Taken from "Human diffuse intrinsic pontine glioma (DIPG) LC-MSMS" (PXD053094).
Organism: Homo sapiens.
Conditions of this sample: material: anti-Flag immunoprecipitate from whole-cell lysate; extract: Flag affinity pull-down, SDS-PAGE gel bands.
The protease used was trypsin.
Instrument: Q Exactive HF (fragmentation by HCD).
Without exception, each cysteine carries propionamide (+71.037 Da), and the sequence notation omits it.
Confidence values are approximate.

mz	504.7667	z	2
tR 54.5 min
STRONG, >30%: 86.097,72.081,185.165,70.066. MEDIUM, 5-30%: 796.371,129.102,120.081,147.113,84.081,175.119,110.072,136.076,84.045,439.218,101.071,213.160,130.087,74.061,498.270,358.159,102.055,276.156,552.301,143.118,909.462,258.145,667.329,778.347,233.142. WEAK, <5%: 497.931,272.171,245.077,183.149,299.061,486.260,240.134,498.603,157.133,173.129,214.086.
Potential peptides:
- VIEDIYEK, 0.99
Mods: none
Elemental formula: C46H73N9O16
Monoisotopic mass: 1007.5175 Da
Intensity explained: 71%
Organism: Homo sapiens
Neutral mass: 1007.519 Da
Order taken from the database: none
Peak assignments:
- imm(V), 72.08
- imm(E-H2O), 84.05
- imm(K-NH3), 84.08
- imm(L/I), 86.10
- imm(E), 102.06
- y1-H2O, 129.10
- y1-NH3, 130.09
- imm(Y), 136.08
- y1, 147.11
- a2, 185.17
- b2, 213.16
- internal ED, 245.08
- y2-H2O, 258.15
- y2, 276.16
- internal IED, 358.16
- y3, 439.22
- y4, 552.30
- y5, 667.33
- y6, 796.37
- y7, 909.46